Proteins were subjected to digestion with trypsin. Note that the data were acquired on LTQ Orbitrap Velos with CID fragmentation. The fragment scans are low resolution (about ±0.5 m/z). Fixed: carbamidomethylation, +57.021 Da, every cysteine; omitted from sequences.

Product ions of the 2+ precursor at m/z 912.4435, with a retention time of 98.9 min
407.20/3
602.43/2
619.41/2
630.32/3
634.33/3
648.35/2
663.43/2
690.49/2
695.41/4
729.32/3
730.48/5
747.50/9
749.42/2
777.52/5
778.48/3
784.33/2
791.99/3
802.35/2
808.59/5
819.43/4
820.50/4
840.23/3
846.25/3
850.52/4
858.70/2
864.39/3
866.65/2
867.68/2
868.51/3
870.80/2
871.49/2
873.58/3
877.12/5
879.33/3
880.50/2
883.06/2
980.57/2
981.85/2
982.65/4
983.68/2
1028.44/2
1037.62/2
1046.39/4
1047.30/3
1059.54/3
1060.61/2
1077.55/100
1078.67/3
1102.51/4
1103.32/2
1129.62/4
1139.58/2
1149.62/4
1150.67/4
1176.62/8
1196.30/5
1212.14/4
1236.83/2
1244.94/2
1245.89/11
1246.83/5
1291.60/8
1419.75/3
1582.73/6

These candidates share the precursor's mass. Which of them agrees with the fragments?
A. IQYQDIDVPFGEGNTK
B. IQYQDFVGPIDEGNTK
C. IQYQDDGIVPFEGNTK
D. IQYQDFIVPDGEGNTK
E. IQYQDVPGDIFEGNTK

Option: E; peptide: IQYQDVPGDIFEGNTK.

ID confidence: confident, 99%
Annotation: 630.32: b5-H2O+; 648.35: b5+; 695.41: y6+; 729.32: b6-H2O+; 730.48: b6-NH3+; 747.50: b6+; 791.99: y14++; 808.59: y7+; 873.58: a8+; 1059.54: y10-H2O+; 1077.55: y10+; 1078.67: y10+ 13C; 1129.62: b10+; 1176.62: y11+; 1291.60: y12+; 1419.75: y13+; 1582.73: y14+